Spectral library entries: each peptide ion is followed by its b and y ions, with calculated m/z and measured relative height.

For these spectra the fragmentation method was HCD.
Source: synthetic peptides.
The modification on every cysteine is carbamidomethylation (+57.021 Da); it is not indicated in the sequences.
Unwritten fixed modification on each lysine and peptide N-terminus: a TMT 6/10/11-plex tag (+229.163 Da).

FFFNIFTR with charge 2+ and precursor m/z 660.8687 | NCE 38
	175.119	0.59 y1
	276.167	0.09 y2
	377.239	0.35 b1
	423.235	0.12 y3
	524.307	0.30 b2
	536.319	0.08 y4
	650.362	0.10 y5
	671.375	0.25 b3
	785.418	1.00 b4
	797.430	0.17 y6
	898.502	0.43 b5
	944.499	0.37 y7
	1045.571	0.10 b6
	1146.619	0.10 b7

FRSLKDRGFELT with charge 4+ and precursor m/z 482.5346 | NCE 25
	120.066	0.55 y1
	233.150	0.09 y2
	267.173	0.20 b2++
	364.243	0.05 b5+++
	402.585	1.00 b6+++
	454.619	0.09 b7+++
	565.663	0.82 b10+++
	603.358	0.83 b11+++
	697.896	0.09 y10++
	722.383	0.17 y6

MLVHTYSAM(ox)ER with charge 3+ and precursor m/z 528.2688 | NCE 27
	175.119	0.10 y1
	304.162	0.02 y2
	355.715	0.98 b4++
	361.211	0.04 b1
	386.668	0.02 y6++
	406.239	0.78 b5++
	437.192	0.04 y7++
	451.197	0.02 y3
	474.295	0.20 b2
	487.770	0.12 b6++
	505.722	0.21 y8++
	531.286	0.07 b7++
	566.805	0.03 b8++
	573.363	1.00 b3
	609.266	0.42 y5
	640.322	0.03 b9++
	704.844	0.07 b10++
	710.422	0.11 b4
	772.329	0.40 y6
	873.377	0.38 y7
	1010.436	0.02 y8